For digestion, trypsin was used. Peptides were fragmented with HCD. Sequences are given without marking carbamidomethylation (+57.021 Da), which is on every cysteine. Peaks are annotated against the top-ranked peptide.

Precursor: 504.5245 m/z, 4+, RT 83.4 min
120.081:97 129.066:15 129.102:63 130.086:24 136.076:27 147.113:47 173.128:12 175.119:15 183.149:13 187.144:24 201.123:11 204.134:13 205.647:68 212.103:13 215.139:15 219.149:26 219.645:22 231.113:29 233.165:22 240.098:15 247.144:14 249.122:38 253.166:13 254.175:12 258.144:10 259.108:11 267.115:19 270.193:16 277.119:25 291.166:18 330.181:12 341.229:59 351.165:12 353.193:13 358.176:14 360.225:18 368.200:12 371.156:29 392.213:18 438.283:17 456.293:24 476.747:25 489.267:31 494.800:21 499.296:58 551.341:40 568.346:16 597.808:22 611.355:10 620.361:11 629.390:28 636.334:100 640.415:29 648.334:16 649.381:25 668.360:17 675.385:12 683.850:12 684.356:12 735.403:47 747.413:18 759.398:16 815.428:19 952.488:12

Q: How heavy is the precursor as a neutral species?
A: By the relation M = (m/z − 1.00728) × 4, M is 2014.069 Da.

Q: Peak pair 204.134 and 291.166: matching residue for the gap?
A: The two peaks differ by 87.032; this matches serine (S), residue mass 87.032.

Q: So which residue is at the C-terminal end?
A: Lysine, K.

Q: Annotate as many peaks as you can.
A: 147.113 y1 | 204.134 y2 | 291.166 y3 | 392.213 y4 | 668.360 y6 | 815.428 y7 | 952.488 y8 | 476.747 y8++ | 597.808 y10++ | 648.334 y11++ | 683.850 y12++ | 270.193 b2 | 341.229 b3 | 438.283 b4 | 219.645 b4++ | 649.381 b6 | 129.102 y1-H2O | 130.086 y1-NH3 | 253.166 b2-NH3 | 120.081 Imm-F | 136.076 Imm-Y | 684.356 y12++ isotope

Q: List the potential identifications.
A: LRAPPNATLEHFYLTSGK
Certainty: 0.99

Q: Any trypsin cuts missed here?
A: Yes, 1: after R2.